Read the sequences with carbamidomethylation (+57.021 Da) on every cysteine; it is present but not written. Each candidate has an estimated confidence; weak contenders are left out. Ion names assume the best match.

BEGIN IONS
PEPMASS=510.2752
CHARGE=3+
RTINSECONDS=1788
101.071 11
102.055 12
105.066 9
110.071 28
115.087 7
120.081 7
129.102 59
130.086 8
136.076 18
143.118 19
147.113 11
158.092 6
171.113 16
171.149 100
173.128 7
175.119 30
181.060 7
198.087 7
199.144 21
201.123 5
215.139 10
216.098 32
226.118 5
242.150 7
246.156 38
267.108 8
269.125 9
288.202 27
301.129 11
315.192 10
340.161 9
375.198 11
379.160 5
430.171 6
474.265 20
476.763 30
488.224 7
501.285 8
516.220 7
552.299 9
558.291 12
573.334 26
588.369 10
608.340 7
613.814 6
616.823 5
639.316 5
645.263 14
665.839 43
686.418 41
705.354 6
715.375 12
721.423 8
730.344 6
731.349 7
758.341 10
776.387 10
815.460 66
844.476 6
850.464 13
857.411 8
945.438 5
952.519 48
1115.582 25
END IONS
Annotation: 175.119: y1, 246.156: y2, 375.198: y3, 474.265: y4, 573.334: y5, 686.418: y6, 815.460: y7, 952.519: y8, 476.763: y8^2+, 1115.582: y9, 558.291: y9^2+, 665.839: y11^2+, 715.375: y12^2+, 199.144: b2, 158.092: y1-NH3, 613.814: y10-NH3^2+, 171.149: a2, 198.087: internal-SQ-H2O, 216.098: internal-SQ, 267.108: internal-HE, 301.129: internal-YH, 379.160: internal-SQY, 430.171: internal-YHE, 516.220: internal-SQYH, 101.071: Imm-Q, 102.055: Imm-E, 110.071: Imm-H, 136.076: Imm-Y
Proposed peptide: VVSQYHELVVQ(+0.98)AR (99%)
Modifications: deamidation on Q11 | Elemental formula: C68H109N19O21 | Theoretical neutral mass: 1527.8045 Da | Backbone bonds with an ion: 11 of 12 | Protein: MICOS complex subunit MIC60 (IMMT, Q16891) | Residues: 354-366 | Taxon: Homo sapiens | Neutral mass: 1527.804 Da | Residues whose order the peaks leave open: S3-Q4

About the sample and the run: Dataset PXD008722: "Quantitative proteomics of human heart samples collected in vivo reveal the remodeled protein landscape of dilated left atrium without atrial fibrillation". organism=Homo sapiens. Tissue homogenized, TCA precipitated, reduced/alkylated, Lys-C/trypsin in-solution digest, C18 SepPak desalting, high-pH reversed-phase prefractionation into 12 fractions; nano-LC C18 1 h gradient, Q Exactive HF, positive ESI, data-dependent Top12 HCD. Experimental condition: material: right atrium biopsy; clinical group: mitral valve regurgitation; fraction: 12. Proteolysis was carried out with trypsin. Peptide fragmentation: HCD.